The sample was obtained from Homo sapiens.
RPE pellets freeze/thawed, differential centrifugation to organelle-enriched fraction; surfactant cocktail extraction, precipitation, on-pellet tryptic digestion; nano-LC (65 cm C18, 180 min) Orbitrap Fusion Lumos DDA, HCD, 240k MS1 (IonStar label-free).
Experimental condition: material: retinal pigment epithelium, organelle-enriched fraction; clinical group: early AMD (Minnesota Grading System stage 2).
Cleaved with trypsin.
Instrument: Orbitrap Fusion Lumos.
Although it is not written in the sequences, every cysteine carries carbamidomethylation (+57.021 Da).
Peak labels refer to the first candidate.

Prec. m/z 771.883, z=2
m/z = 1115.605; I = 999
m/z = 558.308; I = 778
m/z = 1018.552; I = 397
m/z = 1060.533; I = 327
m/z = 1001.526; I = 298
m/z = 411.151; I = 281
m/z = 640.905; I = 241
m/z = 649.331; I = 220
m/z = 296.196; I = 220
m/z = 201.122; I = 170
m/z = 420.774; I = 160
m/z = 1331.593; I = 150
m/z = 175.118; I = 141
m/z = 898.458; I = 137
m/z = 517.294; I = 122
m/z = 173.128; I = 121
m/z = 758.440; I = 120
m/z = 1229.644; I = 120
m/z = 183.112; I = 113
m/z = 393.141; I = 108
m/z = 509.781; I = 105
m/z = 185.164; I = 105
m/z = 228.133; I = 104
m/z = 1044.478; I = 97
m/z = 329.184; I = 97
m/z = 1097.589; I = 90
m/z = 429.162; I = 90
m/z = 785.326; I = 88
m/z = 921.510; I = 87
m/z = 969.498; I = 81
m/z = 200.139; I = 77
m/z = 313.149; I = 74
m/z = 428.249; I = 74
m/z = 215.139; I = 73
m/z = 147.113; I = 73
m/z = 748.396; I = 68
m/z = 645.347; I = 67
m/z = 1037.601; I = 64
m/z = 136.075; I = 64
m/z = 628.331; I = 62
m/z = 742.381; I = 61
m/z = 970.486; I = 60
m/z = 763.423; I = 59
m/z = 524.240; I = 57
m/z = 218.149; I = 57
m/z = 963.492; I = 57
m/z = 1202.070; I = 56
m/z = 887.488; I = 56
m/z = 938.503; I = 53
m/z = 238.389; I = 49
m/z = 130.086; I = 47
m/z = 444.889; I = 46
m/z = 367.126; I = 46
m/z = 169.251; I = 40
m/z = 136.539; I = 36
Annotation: y_1 +K 147.113, y_4 +EQL 517.294, y_5 +Q 645.347, y_6 +L 758.440, y_7 +E 887.488, y_8 +N 1001.526, b_4 429.162, b_7 +LNE 785.326, y_1-NH3 130.086, y_5-NH3 628.331, y_9-NH3 1097.589, b_4-H2O 411.151, b_5-H2O 524.240
Plausible peptides:
1. (-17.03)-QDTTLNELQEQLK (confident)
Modified residues: cyclisation to pyroglutamate on the N-terminus
Chemical formula: C65H107N17O26
Theoretical neutral mass: 1541.7573 Da
Intensity explained: 19%
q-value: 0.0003
Source protein: Golgin subfamily A member 4 (GOLGA4, Q13439)
Location: 1104-1116
Taxon: Homo sapiens
Measured neutral mass: 1541.751 Da
Residues the ladder does not order: Q1-T4, E10-L12